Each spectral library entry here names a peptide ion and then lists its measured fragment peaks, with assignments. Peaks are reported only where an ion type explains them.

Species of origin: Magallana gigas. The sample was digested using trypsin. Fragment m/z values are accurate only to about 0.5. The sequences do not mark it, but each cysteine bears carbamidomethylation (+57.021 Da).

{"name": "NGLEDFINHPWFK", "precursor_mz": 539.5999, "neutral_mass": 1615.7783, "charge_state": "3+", "mz_values": [268.1, 285.2, 414.6, 471.4, 511.3, 533.7, 544.8, 577.3, 593.5, 602.5, 658.0, 667.0, 723.6, 752.1, 828.4], "intensity_values": [4, 10, 5, 11, 3, 3, 4, 3, 15, 30, 22, 100, 30, 19, 2], "assignment": ["b(3)-NH3", "b(3)", "y(6)^2+", "y(7)^2+", "b(5)-H2O", "prec-H2O^3+", "y(8)^2+", "y(4)", "y(9)-H2O^2+", "y(9)^2+", "y(10)-H2O^2+", "y(10)^2+", "y(11)^2+", "y(12)^2+", "y(6)"]}
Chance of being right: 99%